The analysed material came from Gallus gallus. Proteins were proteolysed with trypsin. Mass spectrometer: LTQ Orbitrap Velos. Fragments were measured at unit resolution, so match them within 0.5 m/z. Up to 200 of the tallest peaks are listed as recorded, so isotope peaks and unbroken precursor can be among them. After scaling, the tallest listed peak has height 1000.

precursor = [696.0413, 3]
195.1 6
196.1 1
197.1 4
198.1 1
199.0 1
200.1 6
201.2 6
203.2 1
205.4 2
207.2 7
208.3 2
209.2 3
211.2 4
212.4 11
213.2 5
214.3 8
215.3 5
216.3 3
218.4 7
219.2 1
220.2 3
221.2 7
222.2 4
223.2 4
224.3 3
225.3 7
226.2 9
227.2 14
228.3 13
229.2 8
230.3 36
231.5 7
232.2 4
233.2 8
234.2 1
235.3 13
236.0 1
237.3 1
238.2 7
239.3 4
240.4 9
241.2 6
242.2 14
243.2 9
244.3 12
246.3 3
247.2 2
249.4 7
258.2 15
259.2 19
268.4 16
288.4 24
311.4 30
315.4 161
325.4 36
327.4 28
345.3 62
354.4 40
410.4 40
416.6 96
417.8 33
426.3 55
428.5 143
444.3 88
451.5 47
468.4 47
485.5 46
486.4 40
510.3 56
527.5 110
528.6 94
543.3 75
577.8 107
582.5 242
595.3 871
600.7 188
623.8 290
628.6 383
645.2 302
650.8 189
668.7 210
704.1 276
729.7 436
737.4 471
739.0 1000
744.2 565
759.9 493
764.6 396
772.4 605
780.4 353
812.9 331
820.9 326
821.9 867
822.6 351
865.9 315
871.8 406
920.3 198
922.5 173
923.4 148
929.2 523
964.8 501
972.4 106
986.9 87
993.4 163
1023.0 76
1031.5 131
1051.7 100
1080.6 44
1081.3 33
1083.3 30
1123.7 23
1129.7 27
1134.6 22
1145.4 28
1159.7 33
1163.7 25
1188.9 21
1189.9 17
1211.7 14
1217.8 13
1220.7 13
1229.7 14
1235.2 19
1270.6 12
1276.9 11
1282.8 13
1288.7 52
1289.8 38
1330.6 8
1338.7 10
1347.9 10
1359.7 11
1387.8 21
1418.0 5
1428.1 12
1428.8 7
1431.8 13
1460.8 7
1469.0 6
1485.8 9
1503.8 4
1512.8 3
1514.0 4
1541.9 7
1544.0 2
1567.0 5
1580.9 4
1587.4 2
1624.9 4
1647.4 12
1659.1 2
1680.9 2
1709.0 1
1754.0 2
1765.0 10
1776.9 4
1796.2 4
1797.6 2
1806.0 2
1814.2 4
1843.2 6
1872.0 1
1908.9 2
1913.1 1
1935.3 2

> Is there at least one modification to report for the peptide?
No, none.

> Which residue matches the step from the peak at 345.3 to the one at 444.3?
Subtraction gives 99.0, which matches the residue mass of valine (V) (99.1).

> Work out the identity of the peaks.
b3	230.3
y3	315.4
b4	345.3
b5-H2O	426.3
y4	428.5
b5	444.3
y5-NH3	510.3
y5	527.5
b6	543.3
y11^2	577.8
y6	628.6
b12^2	645.2
b14^2	729.7
y14^2	772.4
b15^2	780.4
b16-H2O^2	820.9
y15^2	821.9
y16^2	871.8
y17-H2O^2	920.3
y17^2	929.2
y18^2	964.8
y19^2	993.4
b10	1031.5
b11	1159.7
b12	1288.7
b12 iso1	1289.8
b13	1387.8

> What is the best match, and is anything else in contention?
TGADVVMEEVKEVATVLPAK
Estimated confidence: confident, 99%

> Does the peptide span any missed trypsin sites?
n = 1; after K11.

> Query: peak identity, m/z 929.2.
The m/z 929.2 peak is y17^2, meaning the last 17 residues (DVVMEEVKEVATVLPAK), charge 2+.

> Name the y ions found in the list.
y3, y4, y5, y6, y11, y14, y15, y16, y17, y18 and y19.

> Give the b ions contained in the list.
b3, b4, b5, b6, b10, b11, b12, b13, b14 and b15.